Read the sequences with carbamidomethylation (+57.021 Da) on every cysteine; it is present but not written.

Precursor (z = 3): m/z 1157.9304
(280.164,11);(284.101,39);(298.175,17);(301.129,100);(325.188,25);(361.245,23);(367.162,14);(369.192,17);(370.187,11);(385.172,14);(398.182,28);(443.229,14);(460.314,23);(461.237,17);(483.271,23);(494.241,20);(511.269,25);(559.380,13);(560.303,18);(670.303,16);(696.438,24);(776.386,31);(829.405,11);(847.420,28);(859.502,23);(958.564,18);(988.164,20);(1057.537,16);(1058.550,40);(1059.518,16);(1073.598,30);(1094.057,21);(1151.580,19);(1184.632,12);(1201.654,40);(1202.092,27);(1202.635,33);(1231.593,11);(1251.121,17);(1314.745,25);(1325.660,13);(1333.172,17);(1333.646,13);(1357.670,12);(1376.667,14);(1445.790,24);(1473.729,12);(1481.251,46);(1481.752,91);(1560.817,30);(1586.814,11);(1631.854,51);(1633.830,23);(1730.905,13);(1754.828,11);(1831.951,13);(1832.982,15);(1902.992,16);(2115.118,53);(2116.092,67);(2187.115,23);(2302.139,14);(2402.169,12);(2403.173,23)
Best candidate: WNPLPLSYVTDAPDATVADMLQDVYHVVTLK [0.99]
Error: +7.5 ppm; Bond coverage: 21 of 30; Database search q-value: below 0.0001; Precursor neutral mass: 3470.769 Da
Ion assignments: 280.164: internal PLS-H2O | 284.101: b(2)-NH3 | 298.175: internal PLS | 301.129: b(2) | 325.188: internal NPL | 361.245: y(3) | 370.187: a(3) | 385.172: internal TDAP | 398.182: b(3) | 460.314: y(4) | 461.237: internal PLSY | 483.271: a(4) | 494.241: b(4)-NH3 | 511.269: b(4) | 559.380: y(5) | 560.303: internal PLSYV | 696.438: y(6) | 859.502: y(7) | 958.564: y(8) | 1073.598: y(9) | 1184.632: y(10)-NH3 | 1201.654: y(10) | 1251.121: y(23)^2 | 1314.745: y(11) | 1357.670: b(12) | 1445.790: y(12) | 1481.251: y(27)^2 | 1481.752: y(27)^2 isotope | 1560.817: y(13) | 1631.854: y(14) | 1730.905: y(15) | 1831.951: y(16) | 1902.992: y(17) | 2115.118: y(19) | 2402.169: y(22) | 2403.173: y(22) isotope

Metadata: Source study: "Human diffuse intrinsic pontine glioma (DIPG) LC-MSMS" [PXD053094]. The sample was taken from Homo sapiens. The study examines how H3.3K27M oncohistones drive CREB5/ID1 expression to sustain stem-like states in diffuse intrinsic pontine glioma cells, and how CREB5 cooperates with BRG1. Flag-tag immunoprecipitation coupled with mass spectrometry was used to identify interaction partners of a Flag-tagged bait, compared with an empty-vector control. Sample details: material: anti-Flag immunoprecipitate from whole-cell lysate; extract: Flag affinity pull-down, SDS-PAGE gel bands. The digestion used trypsin. Tandem mass spectra were obtained on Q Exactive HF by means of HCD fragmentation.